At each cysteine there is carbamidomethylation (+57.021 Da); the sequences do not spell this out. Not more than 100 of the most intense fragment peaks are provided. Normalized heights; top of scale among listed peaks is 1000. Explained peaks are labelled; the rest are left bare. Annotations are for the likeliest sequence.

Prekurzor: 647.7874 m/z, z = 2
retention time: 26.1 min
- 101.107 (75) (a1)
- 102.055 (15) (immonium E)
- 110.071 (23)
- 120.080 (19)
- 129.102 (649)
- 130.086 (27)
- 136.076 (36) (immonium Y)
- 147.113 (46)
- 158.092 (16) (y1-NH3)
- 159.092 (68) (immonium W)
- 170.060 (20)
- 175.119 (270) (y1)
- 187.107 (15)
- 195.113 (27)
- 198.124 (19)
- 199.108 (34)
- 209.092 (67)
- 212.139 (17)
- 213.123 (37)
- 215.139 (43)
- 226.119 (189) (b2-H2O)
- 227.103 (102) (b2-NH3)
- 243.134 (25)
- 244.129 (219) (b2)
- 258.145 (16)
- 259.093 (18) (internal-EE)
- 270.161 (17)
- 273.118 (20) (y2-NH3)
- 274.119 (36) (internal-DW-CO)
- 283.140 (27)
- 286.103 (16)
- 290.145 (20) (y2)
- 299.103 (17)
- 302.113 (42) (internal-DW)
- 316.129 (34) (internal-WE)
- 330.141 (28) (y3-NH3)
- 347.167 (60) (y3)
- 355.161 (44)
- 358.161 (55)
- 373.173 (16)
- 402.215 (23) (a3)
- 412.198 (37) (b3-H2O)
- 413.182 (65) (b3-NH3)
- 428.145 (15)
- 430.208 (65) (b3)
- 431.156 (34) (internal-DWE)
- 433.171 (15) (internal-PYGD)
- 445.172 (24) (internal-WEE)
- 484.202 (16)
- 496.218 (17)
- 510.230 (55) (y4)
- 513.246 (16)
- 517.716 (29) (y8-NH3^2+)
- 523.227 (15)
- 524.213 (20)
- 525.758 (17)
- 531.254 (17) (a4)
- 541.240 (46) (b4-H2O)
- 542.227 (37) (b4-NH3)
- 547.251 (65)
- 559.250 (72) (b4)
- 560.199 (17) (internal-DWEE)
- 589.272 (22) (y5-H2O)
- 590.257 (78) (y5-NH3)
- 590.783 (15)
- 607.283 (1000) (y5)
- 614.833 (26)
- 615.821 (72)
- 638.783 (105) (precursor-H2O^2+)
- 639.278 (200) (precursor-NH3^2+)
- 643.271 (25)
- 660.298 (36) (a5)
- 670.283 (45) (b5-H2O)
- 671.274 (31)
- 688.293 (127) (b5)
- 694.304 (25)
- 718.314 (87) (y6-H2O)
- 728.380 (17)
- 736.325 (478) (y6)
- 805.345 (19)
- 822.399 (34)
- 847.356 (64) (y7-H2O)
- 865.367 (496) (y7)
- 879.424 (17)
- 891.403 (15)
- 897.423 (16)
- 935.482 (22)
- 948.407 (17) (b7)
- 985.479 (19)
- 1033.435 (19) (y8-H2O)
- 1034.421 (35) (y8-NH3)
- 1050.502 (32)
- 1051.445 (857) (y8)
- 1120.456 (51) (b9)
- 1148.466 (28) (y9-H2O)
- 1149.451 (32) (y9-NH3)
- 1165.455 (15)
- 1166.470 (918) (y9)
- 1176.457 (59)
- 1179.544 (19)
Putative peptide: KDWEEPYGDR
Probability correct: 99%
Also possible: none close
PTMs: none
Precursor mass error: -1.8 ppm
Explained intensity: 77%
Precursor neutral mass: 1293.560 Da

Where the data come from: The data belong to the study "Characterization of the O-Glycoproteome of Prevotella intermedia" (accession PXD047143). The sample was prepared from Prevotella intermedia ATCC 25611 = DSM 20706. Sample details: strain: ATCC 25611. Protease used: trypsin. Spectra from Orbitrap Fusion Lumos.